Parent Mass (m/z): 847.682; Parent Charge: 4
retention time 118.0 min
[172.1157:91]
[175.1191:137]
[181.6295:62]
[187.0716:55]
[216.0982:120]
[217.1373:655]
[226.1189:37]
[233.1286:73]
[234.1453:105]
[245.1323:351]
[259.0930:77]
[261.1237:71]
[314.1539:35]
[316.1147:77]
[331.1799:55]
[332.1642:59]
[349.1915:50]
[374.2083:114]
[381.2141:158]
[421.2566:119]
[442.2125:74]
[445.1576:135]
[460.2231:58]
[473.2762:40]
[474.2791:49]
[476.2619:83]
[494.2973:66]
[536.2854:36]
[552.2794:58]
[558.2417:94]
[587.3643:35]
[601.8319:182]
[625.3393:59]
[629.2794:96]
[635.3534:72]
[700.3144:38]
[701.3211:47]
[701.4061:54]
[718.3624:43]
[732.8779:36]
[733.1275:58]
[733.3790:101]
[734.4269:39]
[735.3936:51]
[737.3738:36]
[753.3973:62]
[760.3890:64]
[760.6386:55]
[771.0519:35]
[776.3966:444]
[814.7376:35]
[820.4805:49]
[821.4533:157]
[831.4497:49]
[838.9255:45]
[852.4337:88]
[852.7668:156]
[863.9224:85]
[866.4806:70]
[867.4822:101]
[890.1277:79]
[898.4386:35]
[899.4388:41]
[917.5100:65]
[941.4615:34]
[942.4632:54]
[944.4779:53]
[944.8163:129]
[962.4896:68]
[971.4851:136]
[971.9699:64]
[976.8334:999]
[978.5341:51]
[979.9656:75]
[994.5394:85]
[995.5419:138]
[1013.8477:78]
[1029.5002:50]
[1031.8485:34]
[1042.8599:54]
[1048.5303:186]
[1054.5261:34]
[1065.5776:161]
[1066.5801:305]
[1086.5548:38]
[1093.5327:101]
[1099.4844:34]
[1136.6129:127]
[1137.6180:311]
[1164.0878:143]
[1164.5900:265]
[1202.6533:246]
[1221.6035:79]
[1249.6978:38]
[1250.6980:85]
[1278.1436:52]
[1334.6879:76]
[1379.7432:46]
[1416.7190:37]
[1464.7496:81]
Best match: MLSQPYLLDPSITLGQYVQPQGVSVVDFVR, carrying a calcium ion in place of two protons (+37.947 Da) at an undetermined site
Match probability: 40%
Next best: other (60%)
Ions assigned: 175.1191 -> y1+, 421.2566 -> y3+, 536.2854 -> y4+, 635.3534 -> y5+, 734.4269 -> y6+, 821.4533 -> y7+, 1202.6533 -> y11+, 601.8319 -> y11++, 1221.6035 -> y22++, 1278.1436 -> y23++, 1334.6879 -> y24++, 1464.7496 -> y26++, 245.1323 -> b2+, 332.1642 -> b3+, 460.2231 -> b4+, 1099.4844 -> b9+, 1136.6129 -> y21-NH3++, 314.1539 -> b3-H2O+, 442.2125 -> b4-H2O+, 217.1373 -> a2+, 374.2083 -> internal-PYL

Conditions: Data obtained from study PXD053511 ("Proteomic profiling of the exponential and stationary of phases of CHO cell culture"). The sample originates from Cricetulus griseus. Conditions of this sample: strain: CHO-K1GS (non-antibody producing); material: cell pellet; medium: CD FortiCHO with 4 mM L-glutamine; treatment: cycloheximide before harvest; dose: 100 µg/ml for 5 min; time: 96 h (exponential phase). Proteolytic enzyme: trypsin. How were the spectra acquired? On Orbitrap Eclipse, using HCD.